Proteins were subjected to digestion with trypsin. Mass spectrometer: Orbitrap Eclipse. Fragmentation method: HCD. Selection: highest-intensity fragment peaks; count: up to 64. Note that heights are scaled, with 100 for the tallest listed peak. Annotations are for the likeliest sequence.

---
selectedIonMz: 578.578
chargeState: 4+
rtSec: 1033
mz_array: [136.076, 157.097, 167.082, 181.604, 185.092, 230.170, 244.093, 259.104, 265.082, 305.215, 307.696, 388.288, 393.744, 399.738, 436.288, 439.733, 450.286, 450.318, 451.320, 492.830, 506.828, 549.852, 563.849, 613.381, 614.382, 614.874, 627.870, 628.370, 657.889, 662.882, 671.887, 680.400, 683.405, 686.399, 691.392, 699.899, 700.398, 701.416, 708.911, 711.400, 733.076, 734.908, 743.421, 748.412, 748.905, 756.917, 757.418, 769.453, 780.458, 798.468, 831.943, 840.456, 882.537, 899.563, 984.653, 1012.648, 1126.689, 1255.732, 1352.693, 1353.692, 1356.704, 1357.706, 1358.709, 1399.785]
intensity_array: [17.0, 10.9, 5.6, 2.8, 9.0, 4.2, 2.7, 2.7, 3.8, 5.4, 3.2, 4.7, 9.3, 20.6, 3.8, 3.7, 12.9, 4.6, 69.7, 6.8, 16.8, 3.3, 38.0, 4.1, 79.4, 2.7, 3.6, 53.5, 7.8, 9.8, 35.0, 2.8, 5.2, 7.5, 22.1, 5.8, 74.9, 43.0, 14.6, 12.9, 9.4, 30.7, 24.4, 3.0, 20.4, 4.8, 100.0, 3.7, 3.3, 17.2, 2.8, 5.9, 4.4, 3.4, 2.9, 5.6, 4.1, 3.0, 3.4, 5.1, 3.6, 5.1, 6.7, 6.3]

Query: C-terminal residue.
The residue is lysine (K).

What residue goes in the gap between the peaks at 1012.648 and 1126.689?
The residue matching the gap of 114.041 is asparagine (N), residue mass 114.043.

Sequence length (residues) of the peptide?
Length: 15 residues.

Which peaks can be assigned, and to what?
m/z 136.08: imm. Y
m/z 157.10: internal PS-CO
m/z 167.08: internal PS-H2O
m/z 185.09: internal PS
m/z 244.09: internal NE
m/z 259.10: internal SGN
m/z 305.22: cleaved tag
m/z 307.70: y2++
m/z 393.74: b4++
m/z 399.74: y4++
m/z 450.29: b5++
m/z 451.32: y1+
m/z 506.83: b6++
m/z 563.85: b7++
m/z 614.38: y2+
m/z 628.37: b8++
m/z 662.88: b9-H2O++
m/z 671.89: b9++
m/z 683.41: y3-H2O+
m/z 691.39: b10-H2O++
m/z 700.40: b10++
m/z 701.42: y3+
m/z 748.41: b11-H2O++
m/z 748.91: b11-NH3++
m/z 757.42: b11++
m/z 769.45: b4-NH3+
m/z 780.46: y4-H2O+
m/z 798.47: y4+
m/z 840.46: b13-H2O++
m/z 882.54: b5-NH3+
m/z 899.56: b5+
m/z 984.65: a6+
m/z 1012.65: b6+
m/z 1126.69: b7+
m/z 1255.73: b8+
m/z 1399.79: b10+

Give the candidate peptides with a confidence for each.
[TMTpro]-VRPEIINESGNPSYK[TMTpro]
Estimated probability: 0.99

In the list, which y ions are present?
y1, y2, y3 and y4.